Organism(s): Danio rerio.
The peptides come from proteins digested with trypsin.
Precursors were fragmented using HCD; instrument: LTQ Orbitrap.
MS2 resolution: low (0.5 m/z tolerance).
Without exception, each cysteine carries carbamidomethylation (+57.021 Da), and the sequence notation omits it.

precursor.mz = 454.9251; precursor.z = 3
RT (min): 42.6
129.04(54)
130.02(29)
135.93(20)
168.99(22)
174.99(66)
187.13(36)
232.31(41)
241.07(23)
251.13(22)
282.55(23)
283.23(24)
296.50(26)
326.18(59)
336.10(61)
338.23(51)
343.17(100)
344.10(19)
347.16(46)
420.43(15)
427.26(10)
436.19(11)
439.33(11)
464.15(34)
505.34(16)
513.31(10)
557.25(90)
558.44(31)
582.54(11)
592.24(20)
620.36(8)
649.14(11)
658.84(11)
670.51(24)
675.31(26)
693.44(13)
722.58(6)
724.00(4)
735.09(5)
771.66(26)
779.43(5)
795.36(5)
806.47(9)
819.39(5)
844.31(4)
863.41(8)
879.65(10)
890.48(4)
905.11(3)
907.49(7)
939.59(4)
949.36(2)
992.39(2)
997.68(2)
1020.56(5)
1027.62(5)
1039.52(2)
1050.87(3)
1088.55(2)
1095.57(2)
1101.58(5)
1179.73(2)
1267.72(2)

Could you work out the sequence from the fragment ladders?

Neutral precursor mass: 1361.753 Da, from m/z 454.9251 at charge 3+.

y-ion ladder, read starting at the C-terminus, from H2O plus a proton (19.018):
y1 174.99: +155.97 = R
y3 343.17: +168.18 = tentatively A + P, order unknown
y5 557.25: +214.08 = tentatively D + V, or L/I + T, order unknown
y6 670.51: +113.26 = L/I
y? 1027.62: +357.11 = an unread stretch
Between the last y ion and the whole peptide (MH+): 335.14 = an unread stretch

We read the b series from the N-terminus, starting from a proton (1.007):
b? 336.10: +335.09 = an unread stretch
b? 464.15: +128.05 = K/Q
b? 592.24: +128.09 = K/Q
b? 806.47: +214.23 = tentatively D + V, or L/I + T, order unknown
b? 907.49: +101.02 = T
b? 1020.56: +113.07 = L/I
Going from the last b ion to the whole peptide (MH+ minus water): 324.19 = an unread stretch

Joining the ladders at b 592.24 and y 670.51: 101.02 = T

Sequence with mass gaps: {335.09}(K/Q)(K/Q)TLTL{168.18}R. L stands for leucine or isoleucine, which have the same mass.

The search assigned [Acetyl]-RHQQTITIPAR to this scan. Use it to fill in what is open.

Gap 335.09 -> [Acetyl]-RH (335.171)
Gap 168.18 -> PA (168.090)
Its calculated mass is 1361.753 Da, and the precursor gives 1361.753.

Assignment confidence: 0.90
Marked peaks: 174.99 [y1 +R], 343.17 [y3 +PA], 557.25 [y5 +TI], 670.51 [y6 +I], 1027.62 [y9 +QQT], 582.54 [y10(2+) +H], 336.10 [b2 +[Acetyl]-RH], 168.99 [b2(2+)], 464.15 [b3 +Q], 592.24 [b4 +Q], 296.50 [b4(2+)], 347.16 [b5(2+) +T], 806.47 [b6 +I], 907.49 [b7 +T], 1020.56 [b8 +I], 505.34 [y9-H2O(2+)], 675.31 [b5-H2O], 338.23 [b5-H2O(2+)], 890.48 [b7-NH3], 436.19 [a3], 558.44 [y5 iso1]